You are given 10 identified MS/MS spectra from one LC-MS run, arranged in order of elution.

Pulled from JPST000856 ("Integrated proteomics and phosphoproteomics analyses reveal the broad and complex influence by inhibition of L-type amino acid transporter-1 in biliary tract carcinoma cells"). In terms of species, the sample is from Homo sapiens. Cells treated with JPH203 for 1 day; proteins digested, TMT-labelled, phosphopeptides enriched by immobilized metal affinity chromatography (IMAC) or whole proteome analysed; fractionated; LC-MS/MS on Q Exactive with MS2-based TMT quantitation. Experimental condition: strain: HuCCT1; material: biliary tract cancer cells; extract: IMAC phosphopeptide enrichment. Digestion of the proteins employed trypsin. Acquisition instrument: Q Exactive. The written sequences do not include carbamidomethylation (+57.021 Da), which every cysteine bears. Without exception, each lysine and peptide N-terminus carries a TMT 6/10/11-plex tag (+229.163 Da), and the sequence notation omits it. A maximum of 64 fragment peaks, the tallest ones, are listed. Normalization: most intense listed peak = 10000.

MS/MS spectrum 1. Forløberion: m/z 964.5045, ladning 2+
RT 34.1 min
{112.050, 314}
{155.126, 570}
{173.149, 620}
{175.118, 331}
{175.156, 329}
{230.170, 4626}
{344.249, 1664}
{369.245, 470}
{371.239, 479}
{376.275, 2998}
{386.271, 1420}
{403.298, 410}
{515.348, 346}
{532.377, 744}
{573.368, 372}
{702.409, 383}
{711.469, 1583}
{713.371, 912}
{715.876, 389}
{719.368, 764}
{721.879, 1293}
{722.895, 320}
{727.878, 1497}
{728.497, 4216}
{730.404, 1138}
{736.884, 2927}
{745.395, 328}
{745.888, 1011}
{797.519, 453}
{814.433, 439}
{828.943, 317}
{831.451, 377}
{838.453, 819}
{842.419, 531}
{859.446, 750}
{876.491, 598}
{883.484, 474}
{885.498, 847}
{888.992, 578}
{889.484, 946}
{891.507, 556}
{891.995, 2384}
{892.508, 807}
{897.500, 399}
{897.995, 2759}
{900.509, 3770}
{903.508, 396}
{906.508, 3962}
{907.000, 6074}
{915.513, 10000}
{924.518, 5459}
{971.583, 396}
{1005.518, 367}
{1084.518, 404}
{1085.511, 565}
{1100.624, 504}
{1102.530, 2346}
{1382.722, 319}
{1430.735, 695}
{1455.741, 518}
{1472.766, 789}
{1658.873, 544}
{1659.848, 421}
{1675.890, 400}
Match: RNTEESSS[Phospho]PVRK - 95%
Formula: C71[13C]8H137N22[15N]2O29P
Bond coverage: 6 of 11
Marked peaks:
376.275,y1
532.377,y2
728.497,y4
386.271,b1
730.404,b4
859.446,b5
515.348,y2-NH3
711.469,y4-NH3
797.519,y5-H3PO4
971.583,y7-H3PO4
1100.624,y8-H3PO4
713.371,b4-NH3
842.419,b5-NH3
1102.530,b8-H3PO4
727.878,b11-H3PO4++
573.368,a3
702.409,a4
831.451,a5
915.513,prec-H3PO4++
230.170,whole tag

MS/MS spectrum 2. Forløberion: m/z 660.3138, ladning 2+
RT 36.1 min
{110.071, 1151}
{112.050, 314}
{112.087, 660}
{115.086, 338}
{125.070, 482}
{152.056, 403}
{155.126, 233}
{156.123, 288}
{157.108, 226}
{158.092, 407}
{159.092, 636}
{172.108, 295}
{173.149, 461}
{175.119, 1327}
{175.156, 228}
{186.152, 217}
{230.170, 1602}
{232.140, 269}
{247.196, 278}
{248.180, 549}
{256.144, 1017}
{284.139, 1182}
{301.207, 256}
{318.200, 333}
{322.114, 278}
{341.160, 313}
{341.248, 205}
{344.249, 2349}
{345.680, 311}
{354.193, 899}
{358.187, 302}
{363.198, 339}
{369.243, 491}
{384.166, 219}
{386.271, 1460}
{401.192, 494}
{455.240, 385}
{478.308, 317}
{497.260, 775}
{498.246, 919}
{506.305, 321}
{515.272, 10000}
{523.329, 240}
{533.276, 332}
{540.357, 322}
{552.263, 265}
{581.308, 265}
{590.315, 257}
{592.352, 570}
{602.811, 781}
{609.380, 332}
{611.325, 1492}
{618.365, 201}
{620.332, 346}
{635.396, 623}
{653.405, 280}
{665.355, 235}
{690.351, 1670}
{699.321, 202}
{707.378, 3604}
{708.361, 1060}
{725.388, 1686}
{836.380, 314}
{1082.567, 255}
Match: RHS[Phospho]DPWGR - 99%
Formula: C51[13C]4H84N18[15N]O17P
Bond coverage: 5 of 7
Marked peaks:
175.119,y1
232.140,y2
515.272,y4
386.271,b1
523.329,b2
157.108,y1-H2O
158.092,y1-NH3
401.192,y3-NH3
497.260,y4-H2O
498.246,y4-NH3
699.321,y6-H3PO4
836.380,y7-H3PO4
506.305,b2-NH3
592.352,b3-H3PO4
707.378,b4-H3PO4
354.193,b4-H3PO4++
611.325,prec-H3PO4++
256.144,internal PW-CO
284.139,internal PW
341.160,internal PWG
110.071,imm(H)
112.087,imm(R-NH3)
159.092,imm(W)
230.170,whole tag

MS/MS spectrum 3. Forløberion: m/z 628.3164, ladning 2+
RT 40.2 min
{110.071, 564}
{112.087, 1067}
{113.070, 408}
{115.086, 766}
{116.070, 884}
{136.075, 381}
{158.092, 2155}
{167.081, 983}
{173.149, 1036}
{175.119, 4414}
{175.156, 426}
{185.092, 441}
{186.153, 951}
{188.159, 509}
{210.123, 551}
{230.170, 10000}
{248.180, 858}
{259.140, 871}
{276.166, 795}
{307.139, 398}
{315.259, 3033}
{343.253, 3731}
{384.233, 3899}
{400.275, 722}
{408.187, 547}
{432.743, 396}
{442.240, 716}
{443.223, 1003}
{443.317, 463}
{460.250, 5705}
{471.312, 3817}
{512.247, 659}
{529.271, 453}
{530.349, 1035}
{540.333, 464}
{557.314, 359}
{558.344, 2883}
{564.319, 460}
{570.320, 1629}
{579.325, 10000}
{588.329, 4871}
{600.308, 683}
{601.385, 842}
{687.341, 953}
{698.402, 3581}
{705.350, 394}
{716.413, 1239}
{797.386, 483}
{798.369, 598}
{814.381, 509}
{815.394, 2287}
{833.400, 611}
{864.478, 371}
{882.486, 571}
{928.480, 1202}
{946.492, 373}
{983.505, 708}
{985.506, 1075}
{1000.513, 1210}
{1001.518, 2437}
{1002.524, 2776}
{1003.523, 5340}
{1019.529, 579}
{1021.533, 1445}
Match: LQSAS[Phospho]PSTR - 99%
Formula: C46[13C]4H88N14[15N]O20P
Bond coverage: 6 of 8
Marked peaks:
175.119,y1
276.166,y2
460.250,y4
343.253,b1
471.312,b2
558.344,b3
158.092,y1-NH3
259.140,y2-NH3
442.240,y4-H2O
443.223,y4-NH3
529.271,y5-H3PO4
600.308,y6-H3PO4
687.341,y7-H3PO4
815.394,y8-H3PO4
540.333,b3-H2O
698.402,b5-H3PO4
882.486,b7-H3PO4
315.259,a1
443.317,a2
530.349,a3
579.325,prec-H3PO4++
167.081,internal PS-H2O
185.092,internal PS
112.087,imm(R-NH3)
230.170,whole tag

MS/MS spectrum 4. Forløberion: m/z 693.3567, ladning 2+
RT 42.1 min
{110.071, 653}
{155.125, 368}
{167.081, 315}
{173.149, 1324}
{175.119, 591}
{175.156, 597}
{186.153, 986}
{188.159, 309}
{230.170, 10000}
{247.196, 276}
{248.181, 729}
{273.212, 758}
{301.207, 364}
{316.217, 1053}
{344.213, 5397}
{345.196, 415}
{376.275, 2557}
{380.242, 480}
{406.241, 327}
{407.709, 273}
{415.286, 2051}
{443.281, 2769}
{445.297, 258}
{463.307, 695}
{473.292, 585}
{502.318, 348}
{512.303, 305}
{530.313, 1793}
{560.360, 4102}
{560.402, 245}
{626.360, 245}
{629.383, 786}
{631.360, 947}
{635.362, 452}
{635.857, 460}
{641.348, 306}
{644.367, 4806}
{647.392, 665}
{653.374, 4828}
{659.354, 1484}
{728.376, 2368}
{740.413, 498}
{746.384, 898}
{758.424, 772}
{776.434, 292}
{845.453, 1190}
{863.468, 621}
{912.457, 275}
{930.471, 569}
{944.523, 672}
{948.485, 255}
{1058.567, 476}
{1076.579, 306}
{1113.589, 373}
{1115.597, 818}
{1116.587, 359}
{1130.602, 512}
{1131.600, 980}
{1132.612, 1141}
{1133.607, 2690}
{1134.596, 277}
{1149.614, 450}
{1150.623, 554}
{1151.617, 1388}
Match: NVSES[Phospho]PSK - 98%
Formula: C50[13C]8H99N12[15N]2O22P
Bond coverage: 7 of 7
Marked peaks:
376.275,y1
463.307,y2
560.360,y3
344.213,b1
443.281,b2
530.313,b3
659.354,b4
445.297,y2-H2O
629.383,y4-H3PO4
758.424,y5-H3PO4
845.453,y6-H3PO4
944.523,y7-H3PO4
512.303,b3-H2O
641.348,b4-H2O
728.376,b5-H3PO4
912.457,b7-H3PO4
316.217,a1
415.286,a2
502.318,a3
631.360,a4
644.367,prec-H3PO4++
230.170,whole tag

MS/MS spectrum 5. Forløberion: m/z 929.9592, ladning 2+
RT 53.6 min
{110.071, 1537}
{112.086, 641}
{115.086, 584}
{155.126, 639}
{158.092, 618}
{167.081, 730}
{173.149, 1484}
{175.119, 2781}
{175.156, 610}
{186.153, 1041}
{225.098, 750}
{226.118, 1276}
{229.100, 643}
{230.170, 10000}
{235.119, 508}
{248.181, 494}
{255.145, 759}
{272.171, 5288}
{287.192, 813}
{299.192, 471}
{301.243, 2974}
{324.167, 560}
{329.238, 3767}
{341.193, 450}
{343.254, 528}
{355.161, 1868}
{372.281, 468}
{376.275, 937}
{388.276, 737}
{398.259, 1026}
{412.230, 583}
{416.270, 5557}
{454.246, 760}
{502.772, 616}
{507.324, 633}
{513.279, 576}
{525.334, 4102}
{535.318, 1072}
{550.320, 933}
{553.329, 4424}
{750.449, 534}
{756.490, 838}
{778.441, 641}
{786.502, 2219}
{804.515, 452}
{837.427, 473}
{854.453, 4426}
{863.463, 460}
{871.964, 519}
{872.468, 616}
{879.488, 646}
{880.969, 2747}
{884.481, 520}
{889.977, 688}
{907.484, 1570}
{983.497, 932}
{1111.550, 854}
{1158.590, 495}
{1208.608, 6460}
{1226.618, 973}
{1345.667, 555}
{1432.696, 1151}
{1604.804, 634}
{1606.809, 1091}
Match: VSHPQEPMLTAS[Phospho]PR - 99%
Formula: C74[13C]4H129N21[15N]O26PS
Bond coverage: 8 of 13
Marked peaks:
175.119,y1
272.171,y2
329.238,b1
416.270,b2
553.329,b3
778.441,b5
907.484,b6
502.772,b7++
158.092,y1-NH3
255.145,y2-NH3
341.193,y3-H3PO4
412.230,y4-H3PO4
513.279,y5-H3PO4
854.453,y8-H3PO4
983.497,y9-H3PO4
1111.550,y10-H3PO4
1208.608,y11-H3PO4
1345.667,y12-H3PO4
1432.696,y13-H3PO4
398.259,b2-H2O
535.318,b3-H2O
301.243,a1
388.276,a2
525.334,a3
750.449,a5
879.488,a6
880.969,prec-H3PO4++
225.098,internal SH
226.118,internal PQ
229.100,internal PM
235.119,internal HP
355.161,internal PQE
110.071,imm(H)
112.086,imm(R-NH3)
230.170,whole tag

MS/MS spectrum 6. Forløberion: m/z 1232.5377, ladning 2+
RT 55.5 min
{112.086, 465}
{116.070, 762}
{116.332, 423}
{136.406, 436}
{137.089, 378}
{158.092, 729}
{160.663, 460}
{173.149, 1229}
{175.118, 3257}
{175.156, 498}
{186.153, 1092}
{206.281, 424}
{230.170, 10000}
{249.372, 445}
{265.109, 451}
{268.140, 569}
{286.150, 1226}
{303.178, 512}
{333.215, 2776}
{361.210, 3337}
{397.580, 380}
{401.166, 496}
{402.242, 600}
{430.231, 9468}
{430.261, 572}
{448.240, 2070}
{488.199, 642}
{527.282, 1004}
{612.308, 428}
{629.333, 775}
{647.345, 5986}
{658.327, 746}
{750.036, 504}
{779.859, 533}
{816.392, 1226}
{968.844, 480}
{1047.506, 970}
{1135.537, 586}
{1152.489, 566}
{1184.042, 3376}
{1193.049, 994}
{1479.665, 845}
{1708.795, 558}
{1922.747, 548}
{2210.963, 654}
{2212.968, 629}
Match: MS[Phospho]PMGTASGSNSPTSDSASVQR - 95%
Formula: C91[13C]4H160N28[15N]O41PS2
Bond coverage: 7 of 21
Marked peaks:
175.118,y1
303.178,y2
402.242,y3
647.345,y6
1047.506,y10
1479.665,y15
361.210,b1
158.092,y1-NH3
286.150,y2-NH3
629.333,y6-H2O
430.231,b2-H3PO4
527.282,b3-H3PO4
658.327,b4-H3PO4
816.392,b6-H3PO4
333.215,a1
401.166,internal PTSD
488.199,internal PTSDS
112.086,imm(R-NH3)
230.170,whole tag

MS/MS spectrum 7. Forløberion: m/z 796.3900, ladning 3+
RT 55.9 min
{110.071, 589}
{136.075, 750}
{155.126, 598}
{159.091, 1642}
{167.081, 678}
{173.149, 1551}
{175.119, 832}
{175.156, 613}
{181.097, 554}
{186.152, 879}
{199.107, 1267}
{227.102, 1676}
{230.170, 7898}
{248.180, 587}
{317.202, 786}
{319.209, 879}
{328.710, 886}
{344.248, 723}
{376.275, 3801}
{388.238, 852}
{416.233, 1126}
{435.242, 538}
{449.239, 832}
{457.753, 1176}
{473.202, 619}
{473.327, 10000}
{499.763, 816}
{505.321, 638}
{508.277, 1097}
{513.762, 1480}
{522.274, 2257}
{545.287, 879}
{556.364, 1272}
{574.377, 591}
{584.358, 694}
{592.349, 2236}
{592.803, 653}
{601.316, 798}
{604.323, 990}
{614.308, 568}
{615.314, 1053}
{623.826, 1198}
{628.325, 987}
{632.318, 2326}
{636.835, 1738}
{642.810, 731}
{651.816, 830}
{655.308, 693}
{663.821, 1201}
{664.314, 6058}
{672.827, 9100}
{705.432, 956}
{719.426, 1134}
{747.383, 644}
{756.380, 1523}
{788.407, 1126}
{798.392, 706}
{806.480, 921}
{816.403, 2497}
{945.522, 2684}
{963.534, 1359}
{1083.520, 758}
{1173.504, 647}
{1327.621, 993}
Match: RNREEEWDPEYT[Phospho]PK - 99%
Formula: C96[13C]8H158N25[15N]2O35P
Bond coverage: 7 of 13
Marked peaks:
376.275,y1
473.327,y2
328.710,b3++
457.753,b5++
522.274,b6++
615.314,b7++
672.827,b8++
556.364,y3-H3PO4
719.426,y4-H3PO4
945.522,y6-H3PO4
449.239,b5-NH3++
513.762,b6-NH3++
1327.621,b8-NH3
663.821,b8-H2O++
664.314,b8-NH3++
199.107,internal PE-CO
227.102,internal PE
136.075,imm(Y)
159.091,imm(W)
230.170,whole tag

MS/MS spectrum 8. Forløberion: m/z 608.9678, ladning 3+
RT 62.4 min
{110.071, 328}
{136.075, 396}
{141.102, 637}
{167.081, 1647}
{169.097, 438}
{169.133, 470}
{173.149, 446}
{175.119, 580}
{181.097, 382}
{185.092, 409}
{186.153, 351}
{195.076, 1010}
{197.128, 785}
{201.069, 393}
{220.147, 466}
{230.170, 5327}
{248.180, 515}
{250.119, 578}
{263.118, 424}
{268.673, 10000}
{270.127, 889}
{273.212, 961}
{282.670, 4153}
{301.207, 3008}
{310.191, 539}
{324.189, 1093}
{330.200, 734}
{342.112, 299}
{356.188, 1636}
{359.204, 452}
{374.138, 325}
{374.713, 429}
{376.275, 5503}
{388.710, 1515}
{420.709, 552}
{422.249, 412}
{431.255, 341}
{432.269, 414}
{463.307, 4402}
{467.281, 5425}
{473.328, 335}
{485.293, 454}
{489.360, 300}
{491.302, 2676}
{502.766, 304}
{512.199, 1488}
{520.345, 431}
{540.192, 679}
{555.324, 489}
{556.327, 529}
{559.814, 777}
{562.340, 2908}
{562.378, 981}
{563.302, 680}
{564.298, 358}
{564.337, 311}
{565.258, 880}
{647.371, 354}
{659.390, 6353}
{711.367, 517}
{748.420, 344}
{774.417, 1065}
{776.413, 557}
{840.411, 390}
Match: APS[Phospho]PM[Oxidation]EIDPADK - 99%
Formula: C70[13C]8H128N15[15N]2O28PS
Bond coverage: 7 of 11
Marked peaks:
376.275,y1
491.302,y2
562.340,y3
659.390,y4
330.200,y4++
774.417,y5
301.207,b1
565.258,b3
467.281,b3-H3PO4
564.337,b4-H3PO4
711.367,b5-H3PO4
840.411,b6-H3PO4
273.212,a1
374.138,internal PM[Oxidation]E
230.170,whole tag

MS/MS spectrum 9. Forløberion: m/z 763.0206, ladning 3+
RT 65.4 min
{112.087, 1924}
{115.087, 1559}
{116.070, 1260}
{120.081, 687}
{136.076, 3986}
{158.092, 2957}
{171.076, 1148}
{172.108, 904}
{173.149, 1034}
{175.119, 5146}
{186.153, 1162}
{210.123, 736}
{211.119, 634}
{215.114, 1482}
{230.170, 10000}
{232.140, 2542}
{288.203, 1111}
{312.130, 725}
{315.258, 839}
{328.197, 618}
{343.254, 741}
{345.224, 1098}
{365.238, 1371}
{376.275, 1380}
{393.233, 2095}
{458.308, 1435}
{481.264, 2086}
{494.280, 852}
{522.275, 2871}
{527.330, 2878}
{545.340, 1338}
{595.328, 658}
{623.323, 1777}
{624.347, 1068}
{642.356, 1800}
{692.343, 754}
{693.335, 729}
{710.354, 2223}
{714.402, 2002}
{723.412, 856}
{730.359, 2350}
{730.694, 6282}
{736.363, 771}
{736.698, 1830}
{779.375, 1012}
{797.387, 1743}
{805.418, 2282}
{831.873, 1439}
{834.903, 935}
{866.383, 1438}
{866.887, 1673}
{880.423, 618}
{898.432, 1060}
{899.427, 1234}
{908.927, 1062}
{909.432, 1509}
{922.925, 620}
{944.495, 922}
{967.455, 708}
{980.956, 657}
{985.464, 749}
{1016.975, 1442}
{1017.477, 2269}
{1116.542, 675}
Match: YETSSTSAGDRYDS[Phospho]LLGR - 99%
Formula: C90[13C]4H149N25[15N]O38P
Bond coverage: 12 of 17
Marked peaks:
175.119,y1
232.140,y2
345.224,y3
458.308,y4
393.233,b1
522.275,b2
623.323,b3
710.354,b4
797.387,b5
898.432,b6
985.464,b7
831.873,b13++
158.092,y1-NH3
215.114,y2-NH3
328.197,y3-NH3
527.330,y5-H3PO4
642.356,y6-H3PO4
805.418,y7-H3PO4
481.264,y8-H3PO4++
692.343,b4-H2O
779.375,b5-H2O
880.423,b6-H2O
967.455,b7-H2O
866.383,b14-H3PO4++
922.925,b15-H3PO4++
365.238,a1
494.280,a2
595.328,a3
730.359,prec-H3PO4+++
112.087,imm(R-NH3)
136.076,imm(Y)
230.170,whole tag
866.887,b14-H3PO4++ M+1

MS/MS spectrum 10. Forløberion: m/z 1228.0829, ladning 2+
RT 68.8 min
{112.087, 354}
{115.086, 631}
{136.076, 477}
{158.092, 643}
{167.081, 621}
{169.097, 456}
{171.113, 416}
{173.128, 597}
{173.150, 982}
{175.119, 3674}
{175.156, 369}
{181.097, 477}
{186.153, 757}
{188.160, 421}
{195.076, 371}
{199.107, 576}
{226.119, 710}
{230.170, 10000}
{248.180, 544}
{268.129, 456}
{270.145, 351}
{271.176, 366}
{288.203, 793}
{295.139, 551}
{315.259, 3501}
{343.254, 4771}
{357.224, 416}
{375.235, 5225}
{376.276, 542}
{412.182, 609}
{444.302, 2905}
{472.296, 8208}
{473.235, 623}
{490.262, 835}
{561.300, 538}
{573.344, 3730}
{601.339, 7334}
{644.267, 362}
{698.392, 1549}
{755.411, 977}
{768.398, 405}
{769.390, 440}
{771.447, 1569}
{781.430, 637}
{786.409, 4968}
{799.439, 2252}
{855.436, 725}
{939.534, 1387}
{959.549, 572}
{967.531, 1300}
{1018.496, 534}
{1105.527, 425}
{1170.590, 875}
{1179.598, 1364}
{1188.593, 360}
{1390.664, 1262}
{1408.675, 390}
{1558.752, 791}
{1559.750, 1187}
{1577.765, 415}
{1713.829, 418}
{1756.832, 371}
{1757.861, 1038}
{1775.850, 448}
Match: LEEPTPAPSTSYS[Phospho]PQADSLR - 99%
Formula: C100[13C]4H165N25[15N]O40P
Bond coverage: 12 of 19
Marked peaks:
175.119,y1
288.203,y2
375.235,y3
490.262,y4
561.300,y5
786.409,y7
343.254,b1
472.296,b2
601.339,b3
698.392,b4
799.439,b5
967.531,b7
158.092,y1-NH3
271.176,y2-NH3
357.224,y3-H2O
473.235,y4-NH3
768.398,y7-H2O
769.390,y7-NH3
855.436,y8-H3PO4
1018.496,y9-H3PO4
1105.527,y10-H3PO4
644.267,y11-NH3++
1390.664,y13-H3PO4
1558.752,y15-H3PO4
781.430,b5-H2O
315.259,a1
444.302,a2
573.344,a3
771.447,a5
939.534,a7
169.097,internal PA
171.113,internal PT-CO
181.097,internal PT-H2O
199.107,internal PT
226.119,internal PQ
270.145,internal TPA
412.182,internal PQAD
112.087,imm(R-NH3)
136.076,imm(Y)
230.170,whole tag
1559.750,y15-H3PO4 M+1